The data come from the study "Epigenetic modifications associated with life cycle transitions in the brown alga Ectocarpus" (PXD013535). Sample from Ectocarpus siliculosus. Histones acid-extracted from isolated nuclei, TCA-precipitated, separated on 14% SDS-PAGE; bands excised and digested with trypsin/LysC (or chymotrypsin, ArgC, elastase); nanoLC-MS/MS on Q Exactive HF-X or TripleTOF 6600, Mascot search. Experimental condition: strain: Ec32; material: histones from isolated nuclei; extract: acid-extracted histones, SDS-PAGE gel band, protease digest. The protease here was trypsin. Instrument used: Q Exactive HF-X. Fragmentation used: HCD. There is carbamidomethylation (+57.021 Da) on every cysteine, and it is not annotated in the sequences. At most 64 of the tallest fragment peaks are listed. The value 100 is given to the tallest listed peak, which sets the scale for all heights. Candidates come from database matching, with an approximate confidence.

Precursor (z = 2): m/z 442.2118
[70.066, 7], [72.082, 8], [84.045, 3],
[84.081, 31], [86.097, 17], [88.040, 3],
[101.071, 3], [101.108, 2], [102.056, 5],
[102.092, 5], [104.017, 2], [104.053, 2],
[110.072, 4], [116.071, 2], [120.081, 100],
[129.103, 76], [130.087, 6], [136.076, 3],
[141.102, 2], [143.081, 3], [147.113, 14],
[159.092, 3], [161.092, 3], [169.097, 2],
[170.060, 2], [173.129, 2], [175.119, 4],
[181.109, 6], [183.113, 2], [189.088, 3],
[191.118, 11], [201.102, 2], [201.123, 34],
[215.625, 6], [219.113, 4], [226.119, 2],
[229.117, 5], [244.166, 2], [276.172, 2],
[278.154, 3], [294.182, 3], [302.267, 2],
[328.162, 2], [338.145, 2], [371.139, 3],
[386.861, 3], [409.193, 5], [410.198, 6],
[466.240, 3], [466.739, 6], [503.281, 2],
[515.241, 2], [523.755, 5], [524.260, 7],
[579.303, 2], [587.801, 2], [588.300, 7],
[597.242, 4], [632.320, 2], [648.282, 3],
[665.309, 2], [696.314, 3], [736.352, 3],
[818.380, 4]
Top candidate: FAQQMMK (99%)
Modified residues: none
Chemical formula: C38H62N10O10S2
Theoretical neutral mass: 882.4092 Da
Bond coverage: 5 of 6
Protein match: 60S ribosomal protein L31 (Esi_0141_0063, D8LF70)
Organism: Ectocarpus siliculosus
Order taken from the database: none
Labelled peaks:
| m/z | ion |
|---|---|
| 120.081 | immonium F |
| 129.103 | y1-H2O |
| 84.081 | immonium K-NH3 |
| 147.113 | y1 |
| 191.118 | a2 |
| 130.087 | y1-NH3 |
| 409.193 | y3 |
| 219.113 | b2 |
| 84.045 | immonium Q-NH3 |
| 101.071 | immonium Q |
| 648.282 | y5-NH3 |
| 278.154 | y2 |
| 736.352 | y6 |
| 101.108 | immonium K |
| 104.053 | immonium M |
| 328.162 | internal AQQ |
| 665.309 | y5 |
| 201.102 | b2-H2O |